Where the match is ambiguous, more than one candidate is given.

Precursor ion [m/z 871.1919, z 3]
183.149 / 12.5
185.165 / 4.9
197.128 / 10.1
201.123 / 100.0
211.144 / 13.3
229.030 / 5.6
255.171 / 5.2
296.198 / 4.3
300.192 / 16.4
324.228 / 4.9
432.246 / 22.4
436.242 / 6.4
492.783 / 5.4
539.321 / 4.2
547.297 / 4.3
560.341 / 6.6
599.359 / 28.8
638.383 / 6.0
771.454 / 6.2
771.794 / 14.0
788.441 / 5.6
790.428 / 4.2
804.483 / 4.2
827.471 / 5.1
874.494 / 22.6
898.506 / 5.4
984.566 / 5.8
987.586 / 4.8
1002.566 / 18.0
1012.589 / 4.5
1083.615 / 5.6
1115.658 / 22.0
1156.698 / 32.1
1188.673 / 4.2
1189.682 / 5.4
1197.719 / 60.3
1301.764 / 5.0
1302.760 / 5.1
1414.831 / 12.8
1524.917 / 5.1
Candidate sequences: {"TVVPVVGGHAGITIIPLLSQVKPSTK": 0.90}
Modified residues: none | Formula: C120H207N31O33 | Monoisotopic mass: 2610.5473 Da | Matched intensity: 76% | Backbone bonds with an ion: 10 of 25 | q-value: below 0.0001 | Precursor neutral mass: 2610.554 Da
Peak labels: 183.149 int. IP-CO; 197.128 int. VP; 201.123 b2; 211.144 int. IP; 296.198 int. VVP; 300.192 b3; 324.228 int. IIP; 432.246 y4; 539.321 int. PLLSQ; 547.297 int. PVVGGH; 560.341 y5; 599.359 y11++; 638.383 int. PLLSQV; 804.483 y24+++; 874.494 y8; 987.586 y9; 1156.698 y23++; 1188.673 b13; 1189.682 b13 isotope; 1197.719 y11; 1301.764 b14; 1302.760 b14 isotope; 1414.831 b15; 1524.917 y14

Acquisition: Species: Caenorhabditis elegans. Recorded for this sample: material: whole animals, neuronal proteins labelled by TurboID; genotype: pan-neuronal pkc-1(A160E) gain of function; pan-neuronal TurboID; time: young adult; extract: streptavidin-enriched proteins, total peptides. Proteolysis was carried out with trypsin. Spectra were recorded on Q Exactive HF using HCD fragmentation.